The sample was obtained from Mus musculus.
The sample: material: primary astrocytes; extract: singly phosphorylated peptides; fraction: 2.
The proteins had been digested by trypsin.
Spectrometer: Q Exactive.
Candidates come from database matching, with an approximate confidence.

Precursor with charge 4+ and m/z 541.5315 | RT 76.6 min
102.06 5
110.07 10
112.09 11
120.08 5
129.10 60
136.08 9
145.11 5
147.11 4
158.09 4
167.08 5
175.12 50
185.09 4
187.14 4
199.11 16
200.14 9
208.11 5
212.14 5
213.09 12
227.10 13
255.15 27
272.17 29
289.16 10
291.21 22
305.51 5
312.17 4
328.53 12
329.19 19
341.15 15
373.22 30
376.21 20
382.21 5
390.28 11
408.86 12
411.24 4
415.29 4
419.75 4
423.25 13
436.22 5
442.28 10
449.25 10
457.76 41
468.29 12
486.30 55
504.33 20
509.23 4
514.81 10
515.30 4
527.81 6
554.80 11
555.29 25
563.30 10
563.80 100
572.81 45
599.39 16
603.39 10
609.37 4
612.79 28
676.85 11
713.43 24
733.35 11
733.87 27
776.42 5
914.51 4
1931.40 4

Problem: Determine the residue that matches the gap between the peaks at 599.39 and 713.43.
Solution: The two peaks differ by 114.04; this matches asparagine (N), residue mass 114.04.

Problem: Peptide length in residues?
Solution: 17 residues in total.

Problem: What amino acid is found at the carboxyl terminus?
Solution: R, that is, arginine.

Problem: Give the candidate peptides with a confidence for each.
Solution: (+144.10)-RRPGPHS(+79.97)PDPENLLTPR (prob. 99%)

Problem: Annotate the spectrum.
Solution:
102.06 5 Imm-E
110.07 10 Imm-H
112.09 11 Imm-R-NH3
120.08 5 ?
129.10 60 ?
136.08 9 ?
145.11 5 intact tag
147.11 4 ?
158.09 4 y1-NH3
167.08 5 ?
175.12 50 y1
185.09 4 internal PD-CO
187.14 4 ?
199.11 16 internal TP
200.14 9 ?
208.11 5 ?
212.14 5 ?
213.09 12 internal PD
227.10 13 internal PE
255.15 27 y2-NH3
272.17 29 y2
289.16 10 ?
291.21 22 ?
305.51 5 ?
312.17 4 ?
328.53 12 ?
329.19 19 ?
341.15 15 internal PEN
373.22 30 y3
376.21 20 ?
382.21 5 ?
390.28 11 ?
408.86 12 b9+++
411.24 4 ?
415.29 4 ?
419.75 4 ?
423.25 13 b6++
436.22 5 ?
442.28 10 ?
449.25 10 ?
457.76 41 b7-H3PO4++
468.29 12 y4-H2O
486.30 55 y4
504.33 20 ?
509.23 4 ?
514.81 10 ?
515.30 4 ?
527.81 6 ?
554.80 11 ?
555.29 25 ?
563.30 10 ?
563.80 100 b9-H3PO4++
572.81 45 ?
599.39 16 y5
603.39 10 ?
609.37 4 ?
612.79 28 b9++
676.85 11 b11-H3PO4++
713.43 24 y6
733.35 11 ?
733.87 27 b12-H3PO4++
776.42 5 ?
914.51 4 b7-H3PO4
1931.40 4 ?

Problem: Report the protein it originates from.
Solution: Large ribosomal subunit protein mL64 (Gadd45gip1, Q9CR59), residues 33 to 49.

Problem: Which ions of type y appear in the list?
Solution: y1, y2, y3, y4, y5 and y6.

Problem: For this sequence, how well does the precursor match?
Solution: m/z calculated: 541.5290. Resulting error: +4.7 ppm.

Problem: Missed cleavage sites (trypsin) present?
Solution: Yes: after R1 (1 in all).